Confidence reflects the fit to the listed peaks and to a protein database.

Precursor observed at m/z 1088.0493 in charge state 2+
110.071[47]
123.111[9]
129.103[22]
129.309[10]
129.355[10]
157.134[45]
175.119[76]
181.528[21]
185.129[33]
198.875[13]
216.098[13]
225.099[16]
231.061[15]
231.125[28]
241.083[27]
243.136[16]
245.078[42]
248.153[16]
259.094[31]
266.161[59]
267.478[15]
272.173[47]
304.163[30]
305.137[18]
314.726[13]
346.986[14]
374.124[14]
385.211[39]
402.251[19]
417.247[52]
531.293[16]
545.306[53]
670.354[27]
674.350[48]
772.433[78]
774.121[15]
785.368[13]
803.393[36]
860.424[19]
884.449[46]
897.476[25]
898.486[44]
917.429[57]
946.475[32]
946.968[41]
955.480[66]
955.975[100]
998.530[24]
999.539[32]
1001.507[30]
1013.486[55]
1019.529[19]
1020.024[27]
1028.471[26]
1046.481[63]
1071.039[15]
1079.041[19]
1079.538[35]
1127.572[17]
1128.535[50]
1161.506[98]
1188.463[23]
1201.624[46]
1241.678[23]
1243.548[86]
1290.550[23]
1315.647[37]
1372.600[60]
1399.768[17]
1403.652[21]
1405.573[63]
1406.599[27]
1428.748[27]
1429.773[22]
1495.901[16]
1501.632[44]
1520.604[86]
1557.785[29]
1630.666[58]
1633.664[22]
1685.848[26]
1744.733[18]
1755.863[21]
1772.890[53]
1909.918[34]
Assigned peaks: imm. H (110.071), y1 (175.119), b2-H2O (248.153), b2 (266.161), b3-H2O (385.211), y3 (402.251), y4 (531.293), y6 (772.433), b7 (860.424), y16-H2O^2+ (946.475), y16-NH3^2+ (946.968), y16^2+ (955.480), y16^2+ iso1 (955.975), y8 (1001.507), y17^2+ (1019.529), y17^2+ iso1 (1020.024), p-H2O^2+ (1079.041), p-NH3^2+ (1079.538), y10 (1201.624), y11 (1315.647), b12 (1403.652), y12 (1428.748), y13 (1557.785), y14 (1685.848), b15-H2O (1755.863), y15 (1772.890), y16 (1909.918)
Hits:
1. HKHSQELNSINDQLENLR	0.99
Molecular formula: C90H147N31O32; Calculated monoisotopic mass: 2174.0828 Da; Precursor error: +0.6 ppm; Bond coverage: 13 of 17; Neutral mass: 2174.084 Da; Order taken from the database: S9-I10, N11-D12, Q13-L14, N16-L17

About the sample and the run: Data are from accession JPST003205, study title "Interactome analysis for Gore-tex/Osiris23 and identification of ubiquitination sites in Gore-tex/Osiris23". Sample: Drosophila melanogaster. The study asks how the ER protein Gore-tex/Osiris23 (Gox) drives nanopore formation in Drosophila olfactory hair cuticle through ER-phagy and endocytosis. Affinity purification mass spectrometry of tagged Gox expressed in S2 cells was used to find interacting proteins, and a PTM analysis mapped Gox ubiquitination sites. S2 cells transfected with HA- or Flag-tagged Gox; RIPA lysis; immunoprecipitation with antibody magnetic beads; digestion; nanoLC C18 with LTQ-Orbitrap Velos Pro (CID, experiment 1) or Orbitrap Eclipse with Aurora column (HCD, experiments 2-3), data-dependent. Conditions of this sample: strain: Schneider 2 (S2) cells; material: cultured cells; medium: Sf-900II serum-free medium. Digested with trypsin.